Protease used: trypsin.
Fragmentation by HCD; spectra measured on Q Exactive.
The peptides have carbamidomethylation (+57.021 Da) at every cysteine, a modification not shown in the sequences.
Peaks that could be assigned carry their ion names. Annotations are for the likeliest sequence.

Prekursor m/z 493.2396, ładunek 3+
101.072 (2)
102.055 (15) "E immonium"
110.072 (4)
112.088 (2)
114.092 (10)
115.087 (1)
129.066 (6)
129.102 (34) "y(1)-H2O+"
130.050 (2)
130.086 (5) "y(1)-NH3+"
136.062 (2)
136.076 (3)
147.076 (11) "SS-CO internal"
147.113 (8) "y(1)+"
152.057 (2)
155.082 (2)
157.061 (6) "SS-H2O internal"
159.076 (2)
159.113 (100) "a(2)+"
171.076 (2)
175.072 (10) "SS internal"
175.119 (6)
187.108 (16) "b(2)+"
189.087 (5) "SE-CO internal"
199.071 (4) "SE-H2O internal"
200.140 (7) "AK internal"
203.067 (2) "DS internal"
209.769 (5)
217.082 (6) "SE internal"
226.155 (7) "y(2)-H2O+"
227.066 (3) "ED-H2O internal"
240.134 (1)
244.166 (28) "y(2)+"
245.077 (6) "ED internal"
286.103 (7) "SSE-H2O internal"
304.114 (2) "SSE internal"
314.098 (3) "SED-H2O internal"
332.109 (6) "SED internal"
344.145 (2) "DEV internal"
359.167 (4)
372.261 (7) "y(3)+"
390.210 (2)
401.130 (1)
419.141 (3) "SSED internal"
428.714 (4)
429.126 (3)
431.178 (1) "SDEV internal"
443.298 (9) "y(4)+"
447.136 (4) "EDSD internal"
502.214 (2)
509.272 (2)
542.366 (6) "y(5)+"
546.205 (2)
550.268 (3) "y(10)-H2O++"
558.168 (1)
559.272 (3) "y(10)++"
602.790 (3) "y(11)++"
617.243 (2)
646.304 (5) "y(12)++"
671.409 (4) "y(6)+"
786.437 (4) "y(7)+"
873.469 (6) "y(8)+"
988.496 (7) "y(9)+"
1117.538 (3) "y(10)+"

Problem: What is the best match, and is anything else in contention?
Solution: SVSSEDSDEVAKPK (0.99)

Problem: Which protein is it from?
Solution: Peptidyl-prolyl cis-trans isomerase (BOX15_Mlig012324g1, A0A267GXI0), residues 23 to 36.

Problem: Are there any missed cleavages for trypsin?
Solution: None.

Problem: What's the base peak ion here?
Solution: It is a(2)+ at m/z 159.113: the first 2 residues (SV), charge 1+, minus CO.